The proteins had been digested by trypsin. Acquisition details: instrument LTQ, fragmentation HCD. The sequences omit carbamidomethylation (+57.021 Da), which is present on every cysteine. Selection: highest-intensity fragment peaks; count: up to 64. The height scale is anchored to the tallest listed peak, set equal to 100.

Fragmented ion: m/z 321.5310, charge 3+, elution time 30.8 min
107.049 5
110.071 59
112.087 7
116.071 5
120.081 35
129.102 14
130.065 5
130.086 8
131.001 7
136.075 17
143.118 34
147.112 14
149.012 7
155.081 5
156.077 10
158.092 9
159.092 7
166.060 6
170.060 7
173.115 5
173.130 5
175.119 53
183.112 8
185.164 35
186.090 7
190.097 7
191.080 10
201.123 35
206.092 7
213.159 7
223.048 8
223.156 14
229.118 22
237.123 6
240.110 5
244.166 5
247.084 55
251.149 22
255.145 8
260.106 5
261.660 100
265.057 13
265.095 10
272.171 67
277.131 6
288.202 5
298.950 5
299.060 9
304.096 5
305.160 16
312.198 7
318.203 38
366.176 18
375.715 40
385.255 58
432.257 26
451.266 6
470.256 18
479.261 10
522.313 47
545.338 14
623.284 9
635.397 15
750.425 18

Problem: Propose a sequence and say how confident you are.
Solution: VIDLHIPR (high, 99%)

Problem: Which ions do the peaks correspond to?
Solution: {"imm(H)": 110.07, "imm(R-NH3)": 112.09, "y1-NH3": 158.09, "y1": 175.12, "a2": 185.16, "int. ID-CO": 201.12, "b2": 213.16, "int. LH-CO": 223.16, "int. ID": 229.12, "int. LH": 251.15, "y2-NH3": 255.15, "y4 2+": 261.66, "y2": 272.17, "y5 2+": 318.20, "int. DLH": 366.18, "y6 2+": 375.72, "y3": 385.26, "y7 2+": 432.26, "int. IDLH": 479.26, "y4": 522.31, "y5": 635.40, "y6": 750.43}

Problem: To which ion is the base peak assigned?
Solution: Ion: y4 2+. m/z: 261.660. Corresponds to the last 4 residues (HIPR), charge 2+.